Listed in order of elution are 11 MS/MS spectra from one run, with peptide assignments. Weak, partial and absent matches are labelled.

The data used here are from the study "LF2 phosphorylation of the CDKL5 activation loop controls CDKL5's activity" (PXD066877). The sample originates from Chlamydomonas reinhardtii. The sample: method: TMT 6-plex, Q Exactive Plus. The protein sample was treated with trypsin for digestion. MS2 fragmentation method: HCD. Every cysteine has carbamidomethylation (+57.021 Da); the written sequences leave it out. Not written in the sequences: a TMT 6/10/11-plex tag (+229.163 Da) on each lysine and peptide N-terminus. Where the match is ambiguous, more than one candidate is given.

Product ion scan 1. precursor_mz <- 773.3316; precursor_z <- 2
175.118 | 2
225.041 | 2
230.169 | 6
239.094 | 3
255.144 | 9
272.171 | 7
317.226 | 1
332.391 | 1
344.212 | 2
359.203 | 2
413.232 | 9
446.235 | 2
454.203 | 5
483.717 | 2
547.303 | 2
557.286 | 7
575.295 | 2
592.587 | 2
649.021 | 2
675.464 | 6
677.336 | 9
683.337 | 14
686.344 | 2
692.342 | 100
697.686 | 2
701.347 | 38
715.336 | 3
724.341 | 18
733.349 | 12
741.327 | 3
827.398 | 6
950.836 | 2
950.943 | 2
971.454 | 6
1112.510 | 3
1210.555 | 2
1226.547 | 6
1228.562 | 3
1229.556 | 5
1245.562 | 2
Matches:
* GGSGSPS[Phospho]GGM[Oxidation]SSPR, probability 45%
* GGS[Phospho]GSPSGGM[Oxidation]SSPR, probability 25%
* GGSGS[Phospho]PSGGM[Oxidation]SSPR, probability 15%
What each peak is, assuming the first:
| m/z | ion |
|---|---|
| 175.118 | y1 |
| 272.171 | y2 |
| 359.203 | y3 |
| 446.235 | y4 |
| 344.212 | b2 |
| 575.295 | b5 |
| 255.144 | y2-17 |
| 413.232 | b3-18 |
| 557.286 | b5-18 |
| 547.303 | a5 |
| 724.341 | parent-98^2 |
| 741.327 | parent-64^2 |
| 230.169 | intact tag |

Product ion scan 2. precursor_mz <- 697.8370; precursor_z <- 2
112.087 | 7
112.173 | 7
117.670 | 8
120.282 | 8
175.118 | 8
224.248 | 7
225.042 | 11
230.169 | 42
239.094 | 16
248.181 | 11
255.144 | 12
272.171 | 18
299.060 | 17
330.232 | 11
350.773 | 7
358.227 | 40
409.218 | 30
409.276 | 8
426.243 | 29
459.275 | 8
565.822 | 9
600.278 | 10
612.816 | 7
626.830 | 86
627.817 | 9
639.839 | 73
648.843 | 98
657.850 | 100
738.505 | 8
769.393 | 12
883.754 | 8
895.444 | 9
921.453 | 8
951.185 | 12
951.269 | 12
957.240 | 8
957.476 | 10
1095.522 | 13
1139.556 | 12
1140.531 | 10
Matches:
* QTS[Phospho]TGGQPGPR, probability 98%
Mods: phosphorylation on S3
Error: +2.9 ppm
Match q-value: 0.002
From protein: Dynein axonemal intermediate chain 4 (BOP5, Q5XPS1)
Order not fixed by the main ion series: T4-Q7, P8-G9
What each peak is:
| m/z | ion |
|---|---|
| 175.118 | y1 |
| 272.171 | y2 |
| 426.243 | y4 |
| 769.393 | y8 |
| 358.227 | b1 |
| 459.275 | b2 |
| 255.144 | y2-17 |
| 409.218 | y4-17 |
| 330.232 | a1 |
| 648.843 | parent-98^2 |
| 112.087 | Imm-R-17 |
| 230.169 | intact tag |

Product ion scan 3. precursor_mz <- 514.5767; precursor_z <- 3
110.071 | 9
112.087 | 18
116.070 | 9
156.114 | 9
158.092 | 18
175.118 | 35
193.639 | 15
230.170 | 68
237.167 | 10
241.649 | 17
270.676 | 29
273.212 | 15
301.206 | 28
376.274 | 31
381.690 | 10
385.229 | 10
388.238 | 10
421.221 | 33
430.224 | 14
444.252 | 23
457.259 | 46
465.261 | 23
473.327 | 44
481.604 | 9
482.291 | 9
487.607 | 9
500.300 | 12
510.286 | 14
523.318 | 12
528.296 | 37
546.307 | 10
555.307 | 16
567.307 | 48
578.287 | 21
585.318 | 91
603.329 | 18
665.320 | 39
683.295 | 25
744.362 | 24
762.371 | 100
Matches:
* ASS[Phospho]AGPPSGSATSR, probability 95%
Mods: phosphorylation on S3
Error: -0.2 ppm
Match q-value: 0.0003
From protein: Uncharacterized protein (CHLRE_06g308000v5, A0A2K3DRH4)
Order not fixed by the main ion series: S3-G5, G9-S13
What each peak is:
| m/z | ion |
|---|---|
| 175.118 | y1 |
| 578.287 | y6 |
| 665.320 | y7 |
| 762.371 | y8 |
| 381.690 | y8^2 |
| 301.206 | b1 |
| 388.238 | b2 |
| 683.295 | b5 |
| 158.092 | y1-17 |
| 744.362 | y8-18 |
| 457.259 | b3-98 |
| 528.296 | b4-98 |
| 585.318 | b5-98 |
| 273.212 | a1 |
| 112.087 | Imm-R-17 |
| 230.170 | intact tag |

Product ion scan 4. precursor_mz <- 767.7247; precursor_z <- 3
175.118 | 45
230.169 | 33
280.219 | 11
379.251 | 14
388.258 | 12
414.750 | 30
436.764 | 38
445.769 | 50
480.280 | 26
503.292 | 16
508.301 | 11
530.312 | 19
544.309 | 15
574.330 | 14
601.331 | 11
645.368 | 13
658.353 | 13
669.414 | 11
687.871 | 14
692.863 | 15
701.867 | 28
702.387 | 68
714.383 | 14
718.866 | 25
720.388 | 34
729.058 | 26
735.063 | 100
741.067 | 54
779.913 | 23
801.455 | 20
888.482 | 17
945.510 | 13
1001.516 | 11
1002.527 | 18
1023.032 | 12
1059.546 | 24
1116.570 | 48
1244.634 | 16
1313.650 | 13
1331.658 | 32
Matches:
* KTSDS[Phospho]QGGGGSVGAAGASLR, probability 45%
* KTS[Phospho]DSQGGGGSVGAAGASLR, probability 40%
* KT[Phospho]SDSQGGGGSVGAAGASLR, probability 10%
From protein: EF-hand domain-containing protein (CHLRE_16g652400v5, A0A2K3CSY2)
What each peak is, assuming the first:
| m/z | ion |
|---|---|
| 175.118 | y1 |
| 503.292 | y5 |
| 574.330 | y6 |
| 645.368 | y7 |
| 702.387 | y8 |
| 801.455 | y9 |
| 888.482 | y10 |
| 945.510 | y11 |
| 1002.527 | y12 |
| 1059.546 | y13 |
| 1116.570 | y14 |
| 1244.634 | y15 |
| 388.258 | b3^2 |
| 445.769 | b4^2 |
| 1313.650 | y16-98 |
| 379.251 | b3-18^2 |
| 436.764 | b4-18^2 |
| 480.280 | b5-98^2 |
| 544.309 | b6-98^2 |
| 601.331 | b8-98^2 |
| 658.353 | b10-98^2 |
| 701.867 | b11-98^2 |
| 779.913 | b13-98^2 |
| 735.063 | parent-98^3 |
| 230.169 | intact tag |

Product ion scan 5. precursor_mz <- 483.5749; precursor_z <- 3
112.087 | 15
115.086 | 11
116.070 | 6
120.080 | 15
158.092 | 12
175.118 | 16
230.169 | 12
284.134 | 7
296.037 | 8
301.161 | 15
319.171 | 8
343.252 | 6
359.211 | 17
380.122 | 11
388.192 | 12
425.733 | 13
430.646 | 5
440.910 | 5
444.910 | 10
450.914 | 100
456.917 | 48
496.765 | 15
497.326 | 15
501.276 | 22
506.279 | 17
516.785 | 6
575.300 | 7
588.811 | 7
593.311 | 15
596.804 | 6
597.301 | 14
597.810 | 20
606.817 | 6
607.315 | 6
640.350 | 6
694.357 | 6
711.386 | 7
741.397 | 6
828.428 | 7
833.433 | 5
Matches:
* EFSTRLS[Phospho]SGR, probability 95%
* EFSTRLSS[Phospho]GR, probability 5%
Mods: phosphorylation on S7
Error: +0.4 ppm
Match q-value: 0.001
From protein: Uncharacterized protein (CHLRE_02g145850v5, A8J0X0)
Order not fixed by the main ion series: L6-S7, S8-G9
What each peak is, assuming the first:
| m/z | ion |
|---|---|
| 175.118 | y1 |
| 319.171 | y3 |
| 359.211 | b1 |
| 506.279 | b2 |
| 593.311 | b3 |
| 694.357 | b4 |
| 425.733 | b5^2 |
| 158.092 | y1-17 |
| 301.161 | y3-18 |
| 388.192 | y4-98 |
| 501.276 | y5-98 |
| 496.765 | y9-98^2 |
| 575.300 | b3-18 |
| 833.433 | b5-17 |
| 516.785 | b7-98^2 |
| 588.811 | b9-98^2 |
| 450.914 | parent-98^3 |
| 112.087 | Imm-R-17 |
| 120.080 | Imm-F |
| 230.169 | intact tag |

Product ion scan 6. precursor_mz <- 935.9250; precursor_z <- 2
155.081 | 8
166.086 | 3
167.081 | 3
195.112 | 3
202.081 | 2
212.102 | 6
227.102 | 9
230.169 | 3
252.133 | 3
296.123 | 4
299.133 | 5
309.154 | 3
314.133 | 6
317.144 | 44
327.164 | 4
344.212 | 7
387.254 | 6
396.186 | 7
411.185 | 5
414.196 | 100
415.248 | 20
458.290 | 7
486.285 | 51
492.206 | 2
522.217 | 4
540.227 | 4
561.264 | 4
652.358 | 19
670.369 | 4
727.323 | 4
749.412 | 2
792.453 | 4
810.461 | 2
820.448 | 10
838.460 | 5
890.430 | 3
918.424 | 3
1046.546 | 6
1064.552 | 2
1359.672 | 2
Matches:
* NAAPSPAPEPS[Phospho]EPPGGS, probability 85%
* NAAPS[Phospho]PAPEPSEPPGGS, probability 10%
Mods: phosphorylation on S11
Error: +0.3 ppm
From protein: Uncharacterized protein (CHLRE_14g618300v5, A0A2K3CXT5)
Order not fixed by the main ion series: P4-S5, P6-A7, P8-E9, P10-E12, P14-S17
What each peak is, assuming the first:
| m/z | ion |
|---|---|
| 317.144 | y4 |
| 414.196 | y5 |
| 344.212 | b1 |
| 415.248 | b2 |
| 486.285 | b3 |
| 670.369 | b5 |
| 838.460 | b7 |
| 1064.552 | b9 |
| 202.081 | y3-18 |
| 299.133 | y4-18 |
| 396.186 | y5-18 |
| 652.358 | b5-18 |
| 749.412 | b6-18 |
| 820.448 | b7-18 |
| 1046.546 | b9-18 |
| 1359.672 | b12-98 |
| 387.254 | a2 |
| 458.290 | a3 |
| 810.461 | a7 |
| 155.081 | internal PG |
| 195.112 | internal PP |
| 212.102 | internal PGG |
| 227.102 | internal PE |
| 252.133 | internal PPG |
| 309.154 | internal PPGG |
| 327.164 | internal AAPS |
| 230.169 | intact tag |

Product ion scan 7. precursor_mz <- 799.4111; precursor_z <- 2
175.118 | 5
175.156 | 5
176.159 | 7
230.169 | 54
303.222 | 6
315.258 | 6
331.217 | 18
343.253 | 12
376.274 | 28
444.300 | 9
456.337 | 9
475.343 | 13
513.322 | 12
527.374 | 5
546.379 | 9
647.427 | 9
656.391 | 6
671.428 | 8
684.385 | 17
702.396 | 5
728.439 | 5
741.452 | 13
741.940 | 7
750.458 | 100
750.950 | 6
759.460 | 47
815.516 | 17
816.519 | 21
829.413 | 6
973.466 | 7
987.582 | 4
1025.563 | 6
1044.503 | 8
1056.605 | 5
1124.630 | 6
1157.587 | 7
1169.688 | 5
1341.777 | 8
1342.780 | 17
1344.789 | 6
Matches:
* LLAGSPSS[Phospho]SSVAGR, probability 20%
* LLAGSPSSS[Phospho]SVAGR, probability 20%
* LLAGSPSSSS[Phospho]VAGR, probability 20%
* LLAGSPS[Phospho]SSSVAGR, probability 20%
What each peak is, assuming the first:
| m/z | ion |
|---|---|
| 175.118 | y1 |
| 343.253 | b1 |
| 456.337 | b2 |
| 527.374 | b3 |
| 671.428 | b5 |
| 829.413 | y9-98 |
| 973.466 | y11-98 |
| 1044.503 | y12-98 |
| 1157.587 | y13-98 |
| 315.258 | a1 |
| 230.169 | intact tag |

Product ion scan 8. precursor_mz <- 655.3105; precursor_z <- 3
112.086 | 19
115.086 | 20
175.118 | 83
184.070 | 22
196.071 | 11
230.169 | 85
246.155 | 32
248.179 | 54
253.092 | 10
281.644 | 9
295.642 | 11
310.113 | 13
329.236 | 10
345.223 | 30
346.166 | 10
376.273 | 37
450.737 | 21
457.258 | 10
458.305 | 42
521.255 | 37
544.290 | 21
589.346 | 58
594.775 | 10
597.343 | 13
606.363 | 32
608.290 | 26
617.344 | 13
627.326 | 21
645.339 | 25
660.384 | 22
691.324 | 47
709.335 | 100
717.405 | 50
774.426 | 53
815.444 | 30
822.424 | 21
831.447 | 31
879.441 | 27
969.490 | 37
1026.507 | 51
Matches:
* SM[Oxidation]GSTLGSS[Phospho]GGGAMLVAR, probability 80%
* SM[Oxidation]GSTLGS[Phospho]SGGGAMLVAR, probability 15%
What each peak is, assuming the first:
| m/z | ion |
|---|---|
| 175.118 | y1 |
| 246.155 | y2 |
| 345.223 | y3 |
| 458.305 | y4 |
| 589.346 | y5 |
| 660.384 | y6 |
| 717.405 | y7 |
| 774.426 | y8 |
| 831.447 | y9 |
| 521.255 | b3 |
| 608.290 | b4 |
| 709.335 | b5 |
| 822.424 | b6 |
| 879.441 | b7 |
| 450.737 | y10-98^2 |
| 457.258 | b3-64 |
| 544.290 | b4-64 |
| 645.339 | b5-64 |
| 691.324 | b5-18 |
| 815.444 | b7-64 |
| 112.086 | Imm-R-17 |
| 230.169 | intact tag |

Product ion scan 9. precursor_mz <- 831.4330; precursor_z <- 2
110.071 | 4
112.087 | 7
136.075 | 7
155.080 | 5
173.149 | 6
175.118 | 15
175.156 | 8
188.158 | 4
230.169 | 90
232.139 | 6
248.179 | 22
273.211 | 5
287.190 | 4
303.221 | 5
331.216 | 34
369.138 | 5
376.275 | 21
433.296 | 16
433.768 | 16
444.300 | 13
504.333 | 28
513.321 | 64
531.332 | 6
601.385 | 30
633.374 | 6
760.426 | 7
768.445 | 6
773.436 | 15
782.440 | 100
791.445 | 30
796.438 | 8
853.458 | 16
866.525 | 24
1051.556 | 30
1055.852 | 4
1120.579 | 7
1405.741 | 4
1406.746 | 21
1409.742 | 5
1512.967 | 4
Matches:
* TLS[Phospho]PTGYEAGK, probability 95%
Mods: phosphorylation on S3
Error: +2.1 ppm
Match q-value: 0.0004
From protein: Intraflagellar transport protein 46 (IFT46, A2T2X4)
Order not fixed by the main ion series: P4-T5
What each peak is:
| m/z | ion |
|---|---|
| 376.275 | y1 |
| 433.296 | y2 |
| 504.333 | y3 |
| 633.374 | y4 |
| 796.438 | y5 |
| 853.458 | y6 |
| 1051.556 | y8 |
| 331.216 | b1 |
| 444.300 | b2 |
| 1120.579 | y9-98 |
| 513.321 | b3-98 |
| 768.445 | b6-98 |
| 303.221 | a1 |
| 782.440 | parent-98^2 |
| 136.075 | Imm-Y |
| 230.169 | intact tag |

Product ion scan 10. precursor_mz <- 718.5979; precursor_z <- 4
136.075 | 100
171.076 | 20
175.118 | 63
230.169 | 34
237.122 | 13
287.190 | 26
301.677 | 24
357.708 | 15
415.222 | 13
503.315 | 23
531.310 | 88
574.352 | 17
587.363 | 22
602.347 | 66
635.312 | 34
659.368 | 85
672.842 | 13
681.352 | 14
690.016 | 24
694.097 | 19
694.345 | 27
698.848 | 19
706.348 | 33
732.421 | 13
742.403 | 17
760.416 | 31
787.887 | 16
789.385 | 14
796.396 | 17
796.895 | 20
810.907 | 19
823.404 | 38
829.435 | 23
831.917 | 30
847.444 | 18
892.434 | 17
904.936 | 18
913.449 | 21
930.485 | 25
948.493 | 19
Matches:
* GPFAGTSTYATEYRPRT[Phospho]APAYER, probability 95%
* GPFAGTSTYAT[Phospho]EYRPRTAPAYER, probability 5%
Mods: phosphorylation on T17
Error: +1.2 ppm
From protein: Uncharacterized protein (CHLRE_06g278194v5, A8J907)
Order not fixed by the main ion series: P2-F3, Y9-T17, P19-E22
What each peak is, assuming the first:
| m/z | ion |
|---|---|
| 175.118 | y1 |
| 635.312 | y5 |
| 706.348 | y6 |
| 287.190 | b1 |
| 531.310 | b3 |
| 602.347 | b4 |
| 659.368 | b5 |
| 760.416 | b6 |
| 847.444 | b7 |
| 948.493 | b8 |
| 789.385 | y7-98 |
| 681.352 | y11-98^2 |
| 796.396 | y13-98^2 |
| 831.917 | y14-98^2 |
| 913.449 | y15-98^2 |
| 742.403 | b6-18 |
| 829.435 | b7-18 |
| 930.485 | b8-18 |
| 503.315 | a3 |
| 574.352 | a4 |
| 732.421 | a6 |
| 694.097 | parent-98^4 |
| 136.075 | Imm-Y |
| 230.169 | intact tag |
| 694.345 | parent-98^4 isotope |
| 796.895 | y13-98^2 isotope |

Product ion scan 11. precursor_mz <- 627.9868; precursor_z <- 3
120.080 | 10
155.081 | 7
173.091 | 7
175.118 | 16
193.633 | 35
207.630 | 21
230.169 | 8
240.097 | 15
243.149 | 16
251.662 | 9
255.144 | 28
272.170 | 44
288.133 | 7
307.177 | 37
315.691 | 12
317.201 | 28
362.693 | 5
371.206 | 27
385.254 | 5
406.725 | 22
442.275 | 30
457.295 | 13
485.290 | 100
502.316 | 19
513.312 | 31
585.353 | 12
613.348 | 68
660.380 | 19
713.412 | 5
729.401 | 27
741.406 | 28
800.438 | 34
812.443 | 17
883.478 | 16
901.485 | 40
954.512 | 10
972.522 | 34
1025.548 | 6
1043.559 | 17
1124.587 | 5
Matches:
* SPAQQAATAS[Phospho]FAGLPR, probability 99%
Mods: phosphorylation on S10
Error: +2.0 ppm
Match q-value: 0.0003
From protein: Uncharacterized protein (CHLRE_08g375050v5, A8IZF3)
Order not fixed by the main ion series: P2-A3, T8-S10
What each peak is:
| m/z | ion |
|---|---|
| 175.118 | y1 |
| 272.170 | y2 |
| 385.254 | y3 |
| 442.275 | y4 |
| 513.312 | y5 |
| 660.380 | y6 |
| 317.201 | b1 |
| 485.290 | b3 |
| 613.348 | b4 |
| 741.406 | b5 |
| 812.443 | b6 |
| 883.478 | b7 |
| 255.144 | y2-17 |
| 729.401 | y7-98 |
| 800.438 | y8-98 |
| 901.485 | y9-98 |
| 972.522 | y10-98 |
| 1043.559 | y11-98 |
| 1124.587 | b10-98 |
| 457.295 | a3 |
| 585.353 | a4 |
| 713.412 | a5 |
| 155.081 | internal AT-18 |
| 173.091 | internal AT |
| 120.080 | Imm-F |
| 230.169 | intact tag |